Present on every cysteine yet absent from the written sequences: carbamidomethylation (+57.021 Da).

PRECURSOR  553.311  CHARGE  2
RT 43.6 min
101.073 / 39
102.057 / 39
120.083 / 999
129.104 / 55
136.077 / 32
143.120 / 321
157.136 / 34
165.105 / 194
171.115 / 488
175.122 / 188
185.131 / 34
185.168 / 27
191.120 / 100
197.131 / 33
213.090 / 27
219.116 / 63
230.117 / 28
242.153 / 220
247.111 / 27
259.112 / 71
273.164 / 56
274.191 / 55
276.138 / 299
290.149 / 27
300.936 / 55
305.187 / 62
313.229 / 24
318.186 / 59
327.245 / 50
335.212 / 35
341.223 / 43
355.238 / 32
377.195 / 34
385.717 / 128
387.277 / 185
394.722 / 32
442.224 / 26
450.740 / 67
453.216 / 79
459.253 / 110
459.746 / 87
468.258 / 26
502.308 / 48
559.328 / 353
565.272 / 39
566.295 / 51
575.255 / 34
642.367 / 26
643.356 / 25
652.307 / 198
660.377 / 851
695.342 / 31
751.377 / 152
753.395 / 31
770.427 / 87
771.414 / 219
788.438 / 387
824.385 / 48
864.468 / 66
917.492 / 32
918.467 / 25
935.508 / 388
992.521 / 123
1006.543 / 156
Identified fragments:
- 175.122: y1 +R
- 274.191: y2 +V
- 387.277: y3 +I
- 502.308: y4 +D
- 559.328: y5 +G
- 660.377: y6 +T
- 788.438: y7 +Q
- 394.722: y7++
- 935.508: y8 +F
- 468.258: y8++
- 1006.543: y9 +A
- 171.115: b2 +VA
- 318.186: b3 +F
- 642.367: y6-H2O
- 643.356: y6-NH3
- 770.427: y7-H2O
- 771.414: y7-NH3
- 385.717: y7-H2O++
- 917.492: y8-H2O
- 459.253: y8-H2O++
- 459.746: y8-NH3++
- 143.120: a2
- 191.120: internal AF-CO
- 219.116: internal AF
- 230.117: internal QT
- 276.138: internal FQ
- 101.073: imm Q
- 120.083: imm F
Interpretation: VAFQTGDIVR
Match probability: 99%
Modifications: none | Formula: C49H80N14O15 | Calculated mass: 1104.5928 Da | Matched intensity: 73% | Backbone bonds with an ion: 9 of 9 | Observed mass: 1104.607 Da | Order not fixed by the main ion series: none

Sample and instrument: Protease for the digest: trypsin. Peptides were fragmented with HCD and the spectra were recorded on Q Exactive HF-X.